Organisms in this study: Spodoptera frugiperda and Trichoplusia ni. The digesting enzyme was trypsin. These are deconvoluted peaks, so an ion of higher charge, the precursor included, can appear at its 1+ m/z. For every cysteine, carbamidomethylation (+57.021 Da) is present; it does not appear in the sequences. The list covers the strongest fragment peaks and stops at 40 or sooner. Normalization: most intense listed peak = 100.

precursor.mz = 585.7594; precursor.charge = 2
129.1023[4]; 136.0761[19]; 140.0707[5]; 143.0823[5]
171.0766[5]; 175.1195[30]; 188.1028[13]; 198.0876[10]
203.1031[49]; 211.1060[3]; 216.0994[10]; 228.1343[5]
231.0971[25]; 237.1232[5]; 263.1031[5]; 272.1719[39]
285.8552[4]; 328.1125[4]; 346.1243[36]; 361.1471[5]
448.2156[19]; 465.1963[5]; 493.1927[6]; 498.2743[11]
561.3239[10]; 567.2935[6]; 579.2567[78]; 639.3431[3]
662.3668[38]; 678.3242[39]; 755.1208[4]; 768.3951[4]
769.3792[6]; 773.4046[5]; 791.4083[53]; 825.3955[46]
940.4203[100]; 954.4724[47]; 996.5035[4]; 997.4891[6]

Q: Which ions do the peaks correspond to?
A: 940.4203 y8, 579.2567 y5, 203.1031 a2, 825.3955 y7, 678.3242 y6, 346.1243 b3, 175.1195 y1, 231.0971 b2, 448.2156 y4, 493.1927 b4, 465.1963 a4, 263.1031 int DF, 328.1125 b3-H2O

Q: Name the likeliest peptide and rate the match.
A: TEDFVMSADR
Certainty: 0.99